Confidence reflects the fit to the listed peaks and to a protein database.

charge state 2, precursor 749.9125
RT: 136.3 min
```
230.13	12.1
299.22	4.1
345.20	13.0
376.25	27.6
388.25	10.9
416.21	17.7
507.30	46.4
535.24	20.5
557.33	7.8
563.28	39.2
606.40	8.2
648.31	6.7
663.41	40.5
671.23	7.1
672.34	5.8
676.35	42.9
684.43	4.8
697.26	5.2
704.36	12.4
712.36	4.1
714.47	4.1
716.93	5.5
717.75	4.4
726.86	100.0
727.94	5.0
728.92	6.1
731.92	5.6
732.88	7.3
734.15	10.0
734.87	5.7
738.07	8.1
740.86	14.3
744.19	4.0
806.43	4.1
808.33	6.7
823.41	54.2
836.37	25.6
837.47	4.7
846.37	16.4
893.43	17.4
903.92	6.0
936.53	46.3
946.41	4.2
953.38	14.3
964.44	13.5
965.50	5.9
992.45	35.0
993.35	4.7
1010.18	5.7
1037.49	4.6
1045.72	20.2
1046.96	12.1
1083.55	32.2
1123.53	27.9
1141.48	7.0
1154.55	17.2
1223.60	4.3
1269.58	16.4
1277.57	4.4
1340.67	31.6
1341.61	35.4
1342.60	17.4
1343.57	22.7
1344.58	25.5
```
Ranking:
  (+229.16)-S(+27.99)AFLC(+57.02)GVMK(+229.16) | good, 90%
Theoretical neutral mass: 1497.8089 Da
Mass error: +1.0 ppm
Matched intensity: 54%
Cleavages seen: 8 of 8
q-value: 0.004
Neutral mass: 1497.810 Da
Peak labels: 823.41 -> y5 | 507.30 -> y2 | 936.53 -> y6 | 676.35 -> b4 | 663.41 -> y4 | 563.28 -> b3 | 992.45 -> b7 | 1083.55 -> y7 | 1123.53 -> b8 | 376.25 -> y1 | 836.37 -> b5 | 535.24 -> a3 | 416.21 -> b2 | 893.43 -> b6 | 1154.55 -> y8 | 740.86 -> precursor-H2O++ | 964.44 -> a7 | 345.20 -> b1 | 388.25 -> a2 | 606.40 -> y3 | 808.33 -> a5 | 648.31 -> a4 | 837.47 -> b5 isotope | 993.35 -> b7 isotope | 806.43 -> y5-NH3

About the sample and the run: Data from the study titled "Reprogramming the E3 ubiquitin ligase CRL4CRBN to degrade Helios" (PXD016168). The specimen is from Homo sapiens. enzyme=trypsin. Precursors were fragmented using CID; instrument: Orbitrap Fusion Lumos. Fragment masses are of low resolution, good to about 0.5 m/z.